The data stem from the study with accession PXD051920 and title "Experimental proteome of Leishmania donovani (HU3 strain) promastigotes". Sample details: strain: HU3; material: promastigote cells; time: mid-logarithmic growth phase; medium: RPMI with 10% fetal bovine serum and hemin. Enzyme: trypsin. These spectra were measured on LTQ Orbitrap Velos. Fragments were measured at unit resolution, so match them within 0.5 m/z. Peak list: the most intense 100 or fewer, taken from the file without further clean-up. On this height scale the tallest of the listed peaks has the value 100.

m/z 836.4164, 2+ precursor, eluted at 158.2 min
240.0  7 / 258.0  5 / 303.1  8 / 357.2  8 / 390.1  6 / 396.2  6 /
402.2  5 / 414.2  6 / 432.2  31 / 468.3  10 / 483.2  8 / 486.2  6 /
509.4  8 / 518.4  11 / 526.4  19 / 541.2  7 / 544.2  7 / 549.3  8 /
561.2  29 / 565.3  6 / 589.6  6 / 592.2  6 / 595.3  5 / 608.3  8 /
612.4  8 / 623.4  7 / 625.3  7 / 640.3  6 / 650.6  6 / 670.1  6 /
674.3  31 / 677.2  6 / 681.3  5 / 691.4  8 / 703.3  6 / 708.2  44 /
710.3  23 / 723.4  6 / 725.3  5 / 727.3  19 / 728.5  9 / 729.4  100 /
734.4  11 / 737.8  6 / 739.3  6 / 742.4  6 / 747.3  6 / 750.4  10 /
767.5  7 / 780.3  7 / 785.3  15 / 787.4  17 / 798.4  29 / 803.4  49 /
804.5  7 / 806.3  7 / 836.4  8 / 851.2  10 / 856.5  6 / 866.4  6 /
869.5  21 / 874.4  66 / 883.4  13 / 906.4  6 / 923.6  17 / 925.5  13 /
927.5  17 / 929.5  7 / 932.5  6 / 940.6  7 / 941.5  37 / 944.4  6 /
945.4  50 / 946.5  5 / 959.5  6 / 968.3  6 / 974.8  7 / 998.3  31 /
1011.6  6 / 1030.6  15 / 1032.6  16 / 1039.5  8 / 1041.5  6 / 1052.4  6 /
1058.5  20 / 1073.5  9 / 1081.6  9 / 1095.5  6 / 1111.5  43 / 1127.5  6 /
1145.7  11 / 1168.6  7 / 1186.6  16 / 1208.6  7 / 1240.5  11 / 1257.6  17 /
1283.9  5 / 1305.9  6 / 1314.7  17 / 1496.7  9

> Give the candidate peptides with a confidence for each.
DAAVEQLAAELEEQR
Certainty: 99%

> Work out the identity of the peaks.
m/z 240.0: b3-H2O
m/z 258.0: b3
m/z 303.1: y2
m/z 357.2: b4
m/z 414.2: y3-H2O
m/z 432.2: y3
m/z 468.3: b5-H2O
m/z 486.2: b5
m/z 544.2: y4-NH3
m/z 561.2: y4
m/z 674.3: y5
m/z 708.2: y12++
m/z 710.3: b7-NH3
m/z 727.3: b7
m/z 734.4: y13-H2O++
m/z 780.3: b8-H2O
m/z 785.3: y6-H2O
m/z 798.4: b8
m/z 803.4: y6
m/z 804.5: y6 isotope
m/z 856.5: y7-H2O
m/z 869.5: b9
m/z 874.4: y7
m/z 927.5: y8-H2O
m/z 945.4: y8
m/z 946.5: y8 isotope
m/z 998.3: b10
m/z 1041.5: y9-NH3
m/z 1058.5: y9
m/z 1111.5: b11
m/z 1168.6: y10-H2O
m/z 1186.6: y10
m/z 1240.5: b12

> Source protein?
Flagellar attachment zone protein, putative (LdCL_340031200, A0A3Q8IUP6), residues 663 to 677 (shared; other genes: 5).